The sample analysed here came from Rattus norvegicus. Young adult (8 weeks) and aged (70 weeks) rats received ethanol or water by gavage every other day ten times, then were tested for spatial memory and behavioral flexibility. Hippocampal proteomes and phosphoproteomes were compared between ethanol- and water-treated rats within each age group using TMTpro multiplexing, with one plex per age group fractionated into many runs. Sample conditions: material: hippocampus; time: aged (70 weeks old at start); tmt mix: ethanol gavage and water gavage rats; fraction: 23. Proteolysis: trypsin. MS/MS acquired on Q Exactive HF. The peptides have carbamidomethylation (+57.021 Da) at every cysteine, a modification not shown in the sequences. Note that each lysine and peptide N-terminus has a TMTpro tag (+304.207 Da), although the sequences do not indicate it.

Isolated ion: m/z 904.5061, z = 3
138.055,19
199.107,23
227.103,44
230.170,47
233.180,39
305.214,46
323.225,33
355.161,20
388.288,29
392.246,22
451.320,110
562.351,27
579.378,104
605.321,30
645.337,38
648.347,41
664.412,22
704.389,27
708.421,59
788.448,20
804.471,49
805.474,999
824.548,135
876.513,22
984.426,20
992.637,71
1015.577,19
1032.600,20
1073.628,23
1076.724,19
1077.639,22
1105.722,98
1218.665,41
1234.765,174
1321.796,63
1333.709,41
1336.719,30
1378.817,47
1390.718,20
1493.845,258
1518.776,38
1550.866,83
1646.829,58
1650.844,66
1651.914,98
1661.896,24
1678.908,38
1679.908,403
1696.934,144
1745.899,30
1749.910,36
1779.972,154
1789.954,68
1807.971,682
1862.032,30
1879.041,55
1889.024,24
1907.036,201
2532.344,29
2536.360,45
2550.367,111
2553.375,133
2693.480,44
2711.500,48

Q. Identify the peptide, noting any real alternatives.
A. SKPALESGDGEQVPEQK (prob. 0.99)

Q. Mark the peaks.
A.
y4 805.474
b12 1807.971
b11 1679.908
b9 1493.845
b13 1907.036
b6 1234.765
a12 1779.972
b2 824.548
y1 451.320
y2 579.378
b5 1105.722
a11 1651.914
b10 1550.866
b4 992.637
b12-H2O 1789.954
b7 1321.796
y3 708.421
a13 1879.041
precursor 2711.500
b8 1378.817
intact tag 305.214
int. PE 227.103
y8 1218.665
y2-NH3 562.351
b13-H2O 1889.024
b11-H2O 1661.896
int. PE-CO 199.107
b1 392.246
y10 1390.718
y4-NH3 788.448
y6 1032.600
int. PEQ 355.161
y6-NH3 1015.577

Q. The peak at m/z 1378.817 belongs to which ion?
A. It is b8 at m/z 1378.817: the first 8 residues (SKPALESG), charge 1+.